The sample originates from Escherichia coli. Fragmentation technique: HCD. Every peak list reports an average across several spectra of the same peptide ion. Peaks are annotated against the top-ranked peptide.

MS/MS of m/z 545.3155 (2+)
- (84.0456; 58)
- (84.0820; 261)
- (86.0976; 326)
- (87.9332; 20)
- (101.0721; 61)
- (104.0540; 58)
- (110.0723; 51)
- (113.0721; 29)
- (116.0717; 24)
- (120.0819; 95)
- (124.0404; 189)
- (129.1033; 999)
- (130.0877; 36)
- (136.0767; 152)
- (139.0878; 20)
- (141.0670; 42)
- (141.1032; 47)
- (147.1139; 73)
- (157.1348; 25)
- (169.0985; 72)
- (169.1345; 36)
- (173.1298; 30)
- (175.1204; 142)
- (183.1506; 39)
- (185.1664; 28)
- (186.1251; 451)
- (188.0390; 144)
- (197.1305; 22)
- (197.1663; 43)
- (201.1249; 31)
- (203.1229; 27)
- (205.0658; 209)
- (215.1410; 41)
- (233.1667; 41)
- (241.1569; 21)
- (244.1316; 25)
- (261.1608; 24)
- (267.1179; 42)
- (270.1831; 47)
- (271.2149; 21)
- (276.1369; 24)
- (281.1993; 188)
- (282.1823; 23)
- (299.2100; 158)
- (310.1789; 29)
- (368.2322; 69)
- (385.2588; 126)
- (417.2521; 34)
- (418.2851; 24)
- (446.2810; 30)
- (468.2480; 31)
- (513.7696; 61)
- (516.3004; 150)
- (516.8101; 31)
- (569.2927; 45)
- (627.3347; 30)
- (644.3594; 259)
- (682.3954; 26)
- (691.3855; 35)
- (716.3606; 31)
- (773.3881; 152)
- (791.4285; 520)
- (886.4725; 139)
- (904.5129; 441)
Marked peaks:
m/z 84.0456: imm(Q-NH3)
m/z 84.0820: imm(K-NH3)
m/z 86.0976: imm(L/I)
m/z 101.0721: imm(Q)
m/z 104.0540: imm(M)
m/z 120.0819: imm(F)
m/z 169.0985: b(2)-NH3
m/z 175.1204: y(1)
m/z 186.1251: b(2)
m/z 233.1667: int LF-CO
m/z 261.1608: int LF
m/z 271.2149: a(3)
m/z 276.1369: int FQ
m/z 281.1993: b(3)-H2O
m/z 282.1823: b(3)-NH3
m/z 299.2100: b(3)
m/z 368.2322: y(3)-NH3
m/z 385.2588: y(3)
m/z 418.2851: a(4)
m/z 446.2810: b(4)
m/z 516.3004: y(4)
m/z 516.8101: y(8)²⁺
m/z 627.3347: y(5)-NH3
m/z 644.3594: y(5)
m/z 791.4285: y(6)
m/z 904.5129: y(7)
Putative peptide: GKLFQMPIR
How sure: firm
Other possibilities: none
Modifications: none; Chemical formula: C50H84N14O11S; Calculated monoisotopic mass: 1088.6165 Da; Intensity explained: 55%; Residues whose order the peaks leave open: P7-I8